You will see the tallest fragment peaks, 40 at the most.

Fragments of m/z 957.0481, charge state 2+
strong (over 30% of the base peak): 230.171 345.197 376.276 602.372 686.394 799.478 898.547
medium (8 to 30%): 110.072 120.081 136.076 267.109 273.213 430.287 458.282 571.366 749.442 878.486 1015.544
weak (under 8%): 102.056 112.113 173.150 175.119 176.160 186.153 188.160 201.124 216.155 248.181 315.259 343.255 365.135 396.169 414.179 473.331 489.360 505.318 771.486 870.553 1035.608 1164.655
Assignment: [TMT6plex]-DILDLVHEFPEK[TMT6plex] [99%]
PTMs: a TMT 6/10/11-plex tag on the N-terminus and a TMT 6/10/11-plex tag on K12
Chemical formula: C83[13C]8H143N17[15N]2O25
Calculated monoisotopic mass: 1912.0712 Da
Precursor error: +5.5 ppm
Share of listed intensity explained: 86%
Organism: Mus musculus
Measured neutral mass: 1912.082 Da
Fragment ions:
102.056: immonium E
110.072: immonium H
120.081: immonium F
230.171: whole tag
267.109: internal HE
345.197: b1
376.276: y1
396.169: internal HEF-H2O
414.179: internal HEF
430.287: a2
458.282: b2
505.318: y2
571.366: b3
602.372: y3
686.394: b4
749.442: y4
771.486: a5
799.478: b5
870.553: a6
878.486: y5
898.547: b6
1015.544: y6
1035.608: b7
1164.655: b8

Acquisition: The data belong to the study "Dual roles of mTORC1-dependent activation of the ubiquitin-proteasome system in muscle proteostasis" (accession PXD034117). The sample comes from Mus musculus. Sample details: material: skeletal muscle. Protein digestion was performed with trypsin. Mass spectrometer used: Q Exactive HF.